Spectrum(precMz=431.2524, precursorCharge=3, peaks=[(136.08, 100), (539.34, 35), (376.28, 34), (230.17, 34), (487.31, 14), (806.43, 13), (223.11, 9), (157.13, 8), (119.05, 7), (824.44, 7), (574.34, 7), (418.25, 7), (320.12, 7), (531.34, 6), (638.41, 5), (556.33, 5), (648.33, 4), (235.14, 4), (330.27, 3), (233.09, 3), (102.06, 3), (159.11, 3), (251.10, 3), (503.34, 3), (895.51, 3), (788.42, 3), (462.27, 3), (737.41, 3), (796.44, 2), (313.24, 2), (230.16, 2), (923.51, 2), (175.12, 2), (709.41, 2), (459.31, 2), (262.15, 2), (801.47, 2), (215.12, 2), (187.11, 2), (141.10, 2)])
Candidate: (+229.16)-STIIGESISR (90%)
Modifications: a TMT 6/10/11-plex tag on the N-terminus
Monoisotopic mass: 1290.7346 Da
Backbone bonds with an ion: 6 of 9
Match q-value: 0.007
Organism: Homo sapiens
Precursor neutral mass: 1290.735 Da
Matched peaks:
m/z 175.12: y1
m/z 262.15: y2
m/z 462.27: y4
m/z 648.33: y6
m/z 418.25: b2
m/z 531.34: b3
m/z 503.34: a3
m/z 102.06: immonium E
m/z 230.17: whole tag

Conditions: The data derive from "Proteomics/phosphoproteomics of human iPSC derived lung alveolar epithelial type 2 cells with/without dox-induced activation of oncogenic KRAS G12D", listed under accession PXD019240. The sample was obtained from Homo sapiens. Experimental condition: strain: iPSC line with NKX2-1 GFP and SFTPC tdTomato reporters; material: iPSC-derived alveolar epithelial type 2 cells; genotype: doxycycline-inducible KRAS G12D in AAVS1; extract: whole proteome; tmt mix: doxycycline vs vehicle. Protease for the digest: trypsin. What were the spectra measured on? Q Exactive HF-X. Fragments with a clear isotope pattern were recalculated as singly charged ions.